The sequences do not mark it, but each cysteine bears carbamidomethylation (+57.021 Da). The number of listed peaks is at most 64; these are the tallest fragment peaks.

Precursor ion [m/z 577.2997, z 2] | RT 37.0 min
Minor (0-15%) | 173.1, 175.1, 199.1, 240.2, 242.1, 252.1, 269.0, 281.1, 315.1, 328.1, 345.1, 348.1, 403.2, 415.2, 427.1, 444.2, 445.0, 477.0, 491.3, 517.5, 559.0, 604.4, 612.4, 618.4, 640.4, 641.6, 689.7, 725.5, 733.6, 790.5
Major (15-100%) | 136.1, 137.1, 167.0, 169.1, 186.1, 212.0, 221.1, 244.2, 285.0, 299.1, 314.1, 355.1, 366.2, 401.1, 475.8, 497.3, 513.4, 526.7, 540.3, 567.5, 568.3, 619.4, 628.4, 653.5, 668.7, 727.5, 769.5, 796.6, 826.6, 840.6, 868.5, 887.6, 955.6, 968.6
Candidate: GQQLVMMPNK[+8.0142] (prob. 99%)
PTMs: a heavy SILAC label on K10
Molecular formula: C42[13C]6H84N12[15N]2O14S2
Calculated mass: 1152.5875 Da
Mass error: -2.3 ppm
Matched intensity: 27%
Cleavages seen: 7 of 9
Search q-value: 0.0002
Assigned peaks: y2 +NK[+8.0142] (269.0), y3 +P (366.2), y4 +M (497.3), y5 +M (628.4), y6 +V (727.5), y7 +L (840.6), y8 +Q (968.6), b2 +GQ (186.1), b3 +Q (314.1), b4 +L (427.1), b2-NH3 (169.1), b6-NH3 (640.4), b8-NH3 (868.5), p-H2O++ (568.3)

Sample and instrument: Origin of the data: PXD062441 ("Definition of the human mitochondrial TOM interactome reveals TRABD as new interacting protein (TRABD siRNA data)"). The sample was prepared from Homo sapiens. Sample details: strain: HEK293 Flp-In T-REx; material: whole cell lysate; medium: SILAC DMEM high glucose with 10% dialyzed FBS; time: 72 h after siRNA transfection; silac mix: TRABD siRNA versus non-targeting siRNA. Proteins were proteolysed with trypsin. Acquisition: HCD on Orbitrap Ascend. Fragments were measured at unit resolution, so match them within 0.5 m/z.